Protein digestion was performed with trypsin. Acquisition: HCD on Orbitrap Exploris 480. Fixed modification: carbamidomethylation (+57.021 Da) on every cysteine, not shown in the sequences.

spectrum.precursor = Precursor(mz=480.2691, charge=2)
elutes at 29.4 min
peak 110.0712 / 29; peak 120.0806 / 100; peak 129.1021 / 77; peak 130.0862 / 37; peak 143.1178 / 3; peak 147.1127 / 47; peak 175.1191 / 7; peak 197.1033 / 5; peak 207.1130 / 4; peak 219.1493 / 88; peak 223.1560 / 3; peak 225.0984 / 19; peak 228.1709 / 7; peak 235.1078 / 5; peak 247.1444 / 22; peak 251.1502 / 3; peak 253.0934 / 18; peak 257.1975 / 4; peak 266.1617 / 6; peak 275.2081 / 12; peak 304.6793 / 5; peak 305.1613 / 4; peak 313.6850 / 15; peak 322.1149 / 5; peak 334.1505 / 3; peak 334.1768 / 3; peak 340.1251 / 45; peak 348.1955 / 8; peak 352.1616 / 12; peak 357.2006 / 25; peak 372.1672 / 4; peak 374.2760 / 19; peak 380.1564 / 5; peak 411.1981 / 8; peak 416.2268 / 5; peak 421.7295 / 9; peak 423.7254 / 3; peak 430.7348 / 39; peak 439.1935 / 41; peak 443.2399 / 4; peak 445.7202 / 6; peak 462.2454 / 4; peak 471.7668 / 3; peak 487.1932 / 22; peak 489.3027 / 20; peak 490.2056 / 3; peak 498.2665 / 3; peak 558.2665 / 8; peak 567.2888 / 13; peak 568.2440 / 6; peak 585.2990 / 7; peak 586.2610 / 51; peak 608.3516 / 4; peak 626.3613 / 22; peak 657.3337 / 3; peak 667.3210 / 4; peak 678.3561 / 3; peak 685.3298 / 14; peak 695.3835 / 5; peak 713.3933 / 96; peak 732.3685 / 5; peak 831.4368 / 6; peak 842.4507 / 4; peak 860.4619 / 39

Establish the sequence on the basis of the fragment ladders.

The neutral mass of the precursor (m/z 480.2691, 2+) is 958.524 Da.

y fragments, read from the C-terminus, starting with one water and one proton (19.018):
y1 147.1127: +128.0949 = K
y2 275.2081: +128.0954 = K
y3 374.2760: +99.0679 = V
y4 489.3027: +115.0267 = D
y5 626.3613: +137.0586 = H
y6 713.3933: +87.0320 = S
y7 860.4619: +147.0686 = F
Gap between the last y ion and the whole peptide (MH+): 99.07 = V

b series read N-terminus first; origin at a proton (1.007):
b2 247.1444: +246.1371 = a gap, perhaps F + V
b3 334.1768: +87.0324 = S
b5 586.2610: +252.0842 = a gap, perhaps D + H
b6 685.3298: +99.0688 = V
The gap from the last b ion to the whole peptide (MH+, less water) is 256.19, which corresponds to possibly K + K

The matched sequence, VFSHDVKK, has a theoretical mass of 958.524 Da.

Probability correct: 99%
Ion assignments:
immonium H 110.0712
immonium F 120.0806
y1-H2O 129.1021
y1-NH3 130.0862
y1 147.1127
SH-CO internal 197.1033
FS-CO internal 207.1130
a2 219.1493
SH internal 225.0984
VK internal 228.1709
FS internal 235.1078
b2 247.1444
HD internal 253.0934
y2-H2O 257.1975
y2 275.2081
y5-H2O++ 304.6793
y5++ 313.6850
SHD-H2O internal 322.1149
b3 334.1768
SHD internal 340.1251
y6-H2O++ 348.1955
HDV internal 352.1616
y6++ 357.2006
FSH internal 372.1672
y3 374.2760
y7-H2O++ 421.7295
y7++ 430.7348
SHDV internal 439.1935
FSHD internal 487.1932
y4 489.3027
a5 558.2665
b5 586.2610
y5-H2O 608.3516
y5 626.3613
a6 657.3337
b6-H2O 667.3210
b6 685.3298
y6-H2O 695.3835
y6 713.3933
y7-H2O 842.4507
y7 860.4619